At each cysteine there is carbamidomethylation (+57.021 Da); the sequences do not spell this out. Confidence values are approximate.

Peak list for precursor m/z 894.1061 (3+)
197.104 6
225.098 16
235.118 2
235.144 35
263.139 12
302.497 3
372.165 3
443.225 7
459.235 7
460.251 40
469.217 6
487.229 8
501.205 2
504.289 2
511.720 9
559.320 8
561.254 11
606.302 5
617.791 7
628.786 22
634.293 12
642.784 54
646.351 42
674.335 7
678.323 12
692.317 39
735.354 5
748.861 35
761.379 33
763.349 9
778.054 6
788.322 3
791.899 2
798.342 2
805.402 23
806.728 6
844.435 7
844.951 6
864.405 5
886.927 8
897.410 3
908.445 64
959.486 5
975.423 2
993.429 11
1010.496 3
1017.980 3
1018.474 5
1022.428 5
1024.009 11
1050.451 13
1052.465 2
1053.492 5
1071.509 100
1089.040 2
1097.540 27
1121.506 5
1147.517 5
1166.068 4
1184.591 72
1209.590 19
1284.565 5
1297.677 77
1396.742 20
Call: YVSHFETEGPHVLLYFDSVPTSR (0.99)
Formula: C124H178N30O37
Error: -0.2 ppm
Explained intensity: 86%
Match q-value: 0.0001
Precursor neutral mass: 2679.296 Da
Order not shown by the fragments: Y1-V2, T7-E8, P10-H11, P20-R23
Annotation:
1071.509 y9
1297.677 y11
1184.591 y10
908.445 y8
642.784 b11²⁺
646.351 y6
460.251 y4
692.317 b12²⁺
235.144 a2
748.861 b13²⁺
761.379 y7
1097.540 y19²⁺
805.402 b14²⁺
1396.742 y12
1209.590 y21²⁺
225.098 internal-SH
1050.451 b9
634.293 b5
263.139 b2
993.429 b8
1024.009 y18²⁺
487.229 b4
559.320 y5
886.927 b15²⁺
459.235 a4
443.225 y4-NH3
844.435 y15²⁺
806.728 y21³⁺
469.217 b4-H2O
197.104 internal-SH-CO
606.302 a5
1053.492 y9-H2O
1018.474 b17²⁺+i
1284.565 b11
959.486 y17²⁺
1166.068 y20²⁺
372.165 internal-SHF
1017.980 b17²⁺
975.423 b8-H2O
501.205 internal-SHFE
235.118 internal-PH

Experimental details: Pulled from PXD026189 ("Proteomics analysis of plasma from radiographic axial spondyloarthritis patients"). Source species: Homo sapiens. The sample: material: depleted plasma; time: baseline; treatment: none (pre-treatment); clinical group: axial spondyloarthritis, responder. Proteins were subjected to digestion with trypsin. Acquisition was done on Q Exactive HF.